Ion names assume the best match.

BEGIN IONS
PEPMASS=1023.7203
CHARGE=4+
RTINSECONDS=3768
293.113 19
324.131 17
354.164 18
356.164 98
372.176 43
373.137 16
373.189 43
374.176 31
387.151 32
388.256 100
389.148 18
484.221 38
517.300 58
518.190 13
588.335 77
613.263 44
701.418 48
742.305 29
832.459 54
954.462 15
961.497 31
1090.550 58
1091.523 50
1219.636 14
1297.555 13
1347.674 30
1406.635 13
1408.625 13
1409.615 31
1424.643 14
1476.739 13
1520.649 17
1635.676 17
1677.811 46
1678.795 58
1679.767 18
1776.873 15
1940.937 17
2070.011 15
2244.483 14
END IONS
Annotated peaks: y3+ at 388.256, y4+ at 517.300, y5+ at 588.335, y6+ at 701.418, y7+ at 832.459, y8+ at 961.497, y9+ at 1090.550, y11+ at 1347.674, y12+ at 1476.739, b3+ at 374.176, b3-H2O+ at 356.164, b4-H2O+ at 484.221, b5-H2O+ at 613.263, b6-H2O+ at 742.305, b8-H2O+ at 954.462, internal EEI-H2O at 354.164, internal EEI at 372.176, internal NEE at 373.137, internal LMQ at 373.189, internal QEE at 387.151, internal MQE at 389.148, internal MQEE at 518.190
Best hit: ELMQEEIVH(+15.99)ADENSEEIEFVNNEEKEEMLAEIQK
Reliability: 80%
Could also be: ELMQEEIVHADENSEEIEFVNNEEKEEM(+15.99)LAEIQK [10%]
Positional isomers that this scan does not fully resolve.
Organism: Helicobacter pylori

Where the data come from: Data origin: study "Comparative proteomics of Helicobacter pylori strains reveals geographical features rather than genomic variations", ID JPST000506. Conditions of this sample: organism: Helicobacter pylori. The peptides result from digestion with trypsin.